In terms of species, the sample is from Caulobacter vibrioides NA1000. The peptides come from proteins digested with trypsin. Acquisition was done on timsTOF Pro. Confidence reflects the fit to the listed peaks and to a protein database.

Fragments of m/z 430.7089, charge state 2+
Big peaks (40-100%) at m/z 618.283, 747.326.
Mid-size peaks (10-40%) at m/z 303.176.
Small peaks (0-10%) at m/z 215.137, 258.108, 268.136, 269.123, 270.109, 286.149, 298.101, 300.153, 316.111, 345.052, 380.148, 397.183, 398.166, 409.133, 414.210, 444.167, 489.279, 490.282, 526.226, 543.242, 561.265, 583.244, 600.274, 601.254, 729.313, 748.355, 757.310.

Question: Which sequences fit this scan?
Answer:
  LEGEEQR | high, 99%

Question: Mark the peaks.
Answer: 618.28 -> y5, 747.33 -> y6, 303.18 -> y2, 729.31 -> y6-H2O, 561.27 -> y4, 600.27 -> y5-H2O, 601.25 -> y5-NH3, 215.14 -> a2, 286.15 -> y2-NH3, 300.15 -> b3, 298.10 -> int. EGE-H2O, 316.11 -> int. EGE, 414.21 -> y3-H2O, 258.11 -> int. EQ, 543.24 -> y4-H2O

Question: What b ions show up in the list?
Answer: b3.

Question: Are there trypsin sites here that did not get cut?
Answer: No missed cleavages.

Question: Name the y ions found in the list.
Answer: y2, y4, y5 and y6.